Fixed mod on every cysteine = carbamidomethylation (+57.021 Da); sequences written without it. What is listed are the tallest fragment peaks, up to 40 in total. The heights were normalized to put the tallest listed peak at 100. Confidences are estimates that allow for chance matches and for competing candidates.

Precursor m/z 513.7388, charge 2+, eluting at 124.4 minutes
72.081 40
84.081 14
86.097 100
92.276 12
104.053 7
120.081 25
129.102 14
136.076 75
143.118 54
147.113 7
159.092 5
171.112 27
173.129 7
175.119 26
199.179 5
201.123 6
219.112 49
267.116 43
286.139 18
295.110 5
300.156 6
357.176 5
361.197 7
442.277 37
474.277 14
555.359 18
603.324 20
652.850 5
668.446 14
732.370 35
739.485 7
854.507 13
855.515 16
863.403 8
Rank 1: YMEELWR
Match confidence: 0.99
Theoretical neutral mass: 1025.4641 Da
Precursor error: -1.0 ppm
Precursor neutral mass: 1025.463 Da
Peak labels: 86.097 (Imm-L/I); 104.053 (Imm-M); 136.076 (Imm-Y); 159.092 (Imm-W); 175.119 (y1); 267.116 (a2); 295.110 (b2); 361.197 (y2); 474.277 (y3); 603.324 (y4); 732.370 (y5); 863.403 (y6)
Likely co-fragmented peptide: AVDALIPIGR/2 at m/z 512.81, with 171.112 (b2); 286.139 (b3); 357.176 (b4); 442.277 (y4); 555.359 (y5); 668.446 (y6); 739.485 (y7); 854.507 (y8)

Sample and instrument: Protease used: trypsin. Data acquired on Q Exactive.